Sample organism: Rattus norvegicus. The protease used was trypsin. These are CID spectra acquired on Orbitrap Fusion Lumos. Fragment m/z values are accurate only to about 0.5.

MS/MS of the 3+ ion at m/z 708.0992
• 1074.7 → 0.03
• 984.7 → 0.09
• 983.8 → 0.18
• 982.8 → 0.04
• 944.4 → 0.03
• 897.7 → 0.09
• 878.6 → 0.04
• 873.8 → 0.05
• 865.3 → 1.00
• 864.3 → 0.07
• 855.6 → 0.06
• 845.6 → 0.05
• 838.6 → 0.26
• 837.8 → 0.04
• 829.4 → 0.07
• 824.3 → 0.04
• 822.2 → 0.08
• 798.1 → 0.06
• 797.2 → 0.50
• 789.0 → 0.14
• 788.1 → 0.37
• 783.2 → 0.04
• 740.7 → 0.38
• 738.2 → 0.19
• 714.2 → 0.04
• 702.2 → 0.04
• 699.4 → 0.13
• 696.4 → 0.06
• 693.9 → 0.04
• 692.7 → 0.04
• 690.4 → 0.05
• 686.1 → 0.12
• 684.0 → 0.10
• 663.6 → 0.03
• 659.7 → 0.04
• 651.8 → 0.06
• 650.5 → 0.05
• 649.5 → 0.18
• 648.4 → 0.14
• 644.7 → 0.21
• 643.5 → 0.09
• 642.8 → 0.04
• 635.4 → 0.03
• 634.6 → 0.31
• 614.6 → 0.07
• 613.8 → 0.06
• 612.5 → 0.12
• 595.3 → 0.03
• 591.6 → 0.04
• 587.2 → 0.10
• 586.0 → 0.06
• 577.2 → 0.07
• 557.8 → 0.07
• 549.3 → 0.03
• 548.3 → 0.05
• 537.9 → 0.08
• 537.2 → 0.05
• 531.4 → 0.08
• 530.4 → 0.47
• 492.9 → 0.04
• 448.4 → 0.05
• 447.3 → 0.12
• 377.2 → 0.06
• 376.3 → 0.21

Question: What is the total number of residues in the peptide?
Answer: The peptide has 13 residues.

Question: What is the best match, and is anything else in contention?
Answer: [+229.1629]-VFGDFK[+229.1629]DVLIPGK[+229.1629]
Match confidence: very strong, 99%

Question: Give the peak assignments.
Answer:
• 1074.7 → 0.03 [n/a]
• 984.7 → 0.09 [n/a]
• 983.8 → 0.18 [n/a]
• 982.8 → 0.04 [n/a]
• 944.4 → 0.03 [n/a]
• 897.7 → 0.09 [y12++]
• 878.6 → 0.04 [n/a]
• 873.8 → 0.05 [n/a]
• 865.3 → 1.00 [n/a]
• 864.3 → 0.07 [n/a]
• 855.6 → 0.06 [y6]
• 845.6 → 0.05 [b11++]
• 838.6 → 0.26 [y6-NH3]
• 837.8 → 0.04 [n/a]
• 829.4 → 0.07 [n/a]
• 824.3 → 0.04 [n/a]
• 822.2 → 0.08 [n/a]
• 798.1 → 0.06 [n/a]
• 797.2 → 0.50 [b10++]
• 789.0 → 0.14 [n/a]
• 788.1 → 0.37 [b10-H2O++]
• 783.2 → 0.04 [n/a]
• 740.7 → 0.38 [b9++]
• 738.2 → 0.19 [y9++]
• 714.2 → 0.04 [n/a]
• 702.2 → 0.04 [n/a]
• 699.4 → 0.13 [n/a]
• 696.4 → 0.06 [n/a]
• 693.9 → 0.04 [n/a]
• 692.7 → 0.04 [n/a]
• 690.4 → 0.05 [n/a]
• 686.1 → 0.12 [n/a]
• 684.0 → 0.10 [b8++]
• 663.6 → 0.03 [n/a]
• 659.7 → 0.04 [n/a]
• 651.8 → 0.06 [n/a]
• 650.5 → 0.05 [n/a]
• 649.5 → 0.18 [n/a]
• 648.4 → 0.14 [b4]
• 644.7 → 0.21 [n/a]
• 643.5 → 0.09 [y4]
• 642.8 → 0.04 [n/a]
• 635.4 → 0.03 [n/a]
• 634.6 → 0.31 [b7++]
• 614.6 → 0.07 [n/a]
• 613.8 → 0.06 [n/a]
• 612.5 → 0.12 [n/a]
• 595.3 → 0.03 [n/a]
• 591.6 → 0.04 [n/a]
• 587.2 → 0.10 [n/a]
• 586.0 → 0.06 [n/a]
• 577.2 → 0.07 [n/a]
• 557.8 → 0.07 [n/a]
• 549.3 → 0.03 [n/a]
• 548.3 → 0.05 [n/a]
• 537.9 → 0.08 [n/a]
• 537.2 → 0.05 [n/a]
• 531.4 → 0.08 [y3 isotope]
• 530.4 → 0.47 [y3]
• 492.9 → 0.04 [n/a]
• 448.4 → 0.05 [n/a]
• 447.3 → 0.12 [n/a]
• 377.2 → 0.06 [y1 isotope]
• 376.3 → 0.21 [y1]

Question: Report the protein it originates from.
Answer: Endoplasmic reticulum resident protein 44 (Erp44, A6KJF6), residues 331 to 343.

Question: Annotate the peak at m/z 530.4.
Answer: m/z 530.4 represents y3, namely the last 3 residues (PGK), charge 1+.